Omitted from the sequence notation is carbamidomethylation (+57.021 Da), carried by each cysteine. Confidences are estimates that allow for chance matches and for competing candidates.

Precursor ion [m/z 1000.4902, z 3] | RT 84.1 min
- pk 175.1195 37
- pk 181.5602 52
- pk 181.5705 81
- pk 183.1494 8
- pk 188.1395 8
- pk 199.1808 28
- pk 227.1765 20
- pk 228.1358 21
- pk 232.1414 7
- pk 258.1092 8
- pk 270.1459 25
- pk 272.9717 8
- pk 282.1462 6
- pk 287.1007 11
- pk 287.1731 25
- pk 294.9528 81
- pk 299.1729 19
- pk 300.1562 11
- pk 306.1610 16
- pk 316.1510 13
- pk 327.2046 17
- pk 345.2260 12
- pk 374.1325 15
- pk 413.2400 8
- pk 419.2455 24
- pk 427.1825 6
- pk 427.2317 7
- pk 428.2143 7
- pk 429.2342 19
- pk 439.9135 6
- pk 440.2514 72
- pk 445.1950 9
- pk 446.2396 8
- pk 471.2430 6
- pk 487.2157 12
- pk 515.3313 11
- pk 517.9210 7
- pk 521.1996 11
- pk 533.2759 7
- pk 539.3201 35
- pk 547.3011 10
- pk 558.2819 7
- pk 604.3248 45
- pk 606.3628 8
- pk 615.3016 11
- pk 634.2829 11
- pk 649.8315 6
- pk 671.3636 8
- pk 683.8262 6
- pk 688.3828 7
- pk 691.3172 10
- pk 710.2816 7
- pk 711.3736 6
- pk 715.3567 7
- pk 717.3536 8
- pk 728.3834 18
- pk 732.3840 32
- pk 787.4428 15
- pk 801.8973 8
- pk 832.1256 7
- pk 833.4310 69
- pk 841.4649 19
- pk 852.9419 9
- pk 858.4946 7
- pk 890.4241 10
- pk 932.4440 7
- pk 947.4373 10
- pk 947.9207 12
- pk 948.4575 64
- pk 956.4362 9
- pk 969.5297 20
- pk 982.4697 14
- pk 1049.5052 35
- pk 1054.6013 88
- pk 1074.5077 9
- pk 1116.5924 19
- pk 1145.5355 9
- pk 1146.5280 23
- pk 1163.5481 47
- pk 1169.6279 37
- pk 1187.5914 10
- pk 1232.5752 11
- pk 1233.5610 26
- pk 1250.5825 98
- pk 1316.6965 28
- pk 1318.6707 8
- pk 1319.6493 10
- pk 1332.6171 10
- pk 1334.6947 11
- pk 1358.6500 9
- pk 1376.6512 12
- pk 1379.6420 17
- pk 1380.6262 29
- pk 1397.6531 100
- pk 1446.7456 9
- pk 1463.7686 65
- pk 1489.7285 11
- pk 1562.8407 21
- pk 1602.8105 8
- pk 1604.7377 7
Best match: LLSDLEK[+42.0106]QFSDGNIFSNTDTQGQLMR
Match confidence: very strong, 99%
Runners-up: none
Modifications: acetylation on K7 | Theoretical neutral mass: 2998.4342 Da | Precursor mass error: +4.8 ppm | Intensity explained: 50% | Bond coverage: 20 of 25 | Stretches of unproven order: S3-D4, L5-E6, S10-D11, G12-N13
Annotation:
175.1195	y1
199.1808	a2
227.1765	b2
228.1358	internal NI
282.1462	internal EK[+42.0106]-H2O
287.1007	internal DGN
299.1729	internal K[+42.0106]Q
300.1562	internal EK[+42.0106]
306.1610	y2
316.1510	internal LSD
374.1325	internal SDGN
413.2400	internal LEK[+42.0106]
419.2455	y3
427.2317	internal QGQL
428.2143	internal EK[+42.0106]Q
429.2342	b4
445.1950	internal SDLE
446.2396	internal K[+42.0106]QF
533.2759	internal K[+42.0106]QFS
547.3011	y4
604.3248	y5
671.3636	b6
715.3567	y6-NH3
732.3840	y6
801.8973	b14++
833.4310	y7
841.4649	b7
948.4575	y8
969.5297	b8
1049.5052	y9
1116.5924	b9
1145.5355	y10-H2O
1146.5280	y10-NH3
1163.5481	y10
1232.5752	y11-H2O
1233.5610	y11-NH3
1250.5825	y11
1318.6707	b11
1358.6500	b12-NH3
1379.6420	y12-H2O
1380.6262	y12-NH3
1397.6531	y12
1489.7285	b13
1602.8105	b14

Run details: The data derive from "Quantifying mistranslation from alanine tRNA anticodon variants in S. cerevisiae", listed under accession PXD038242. Material from Saccharomyces cerevisiae was analysed. Recorded for this sample: material: cells; medium: medium lacking leucine and uracil. The digestion used trypsin. Recorded with HCD fragmentation (instrument: Orbitrap Eclipse).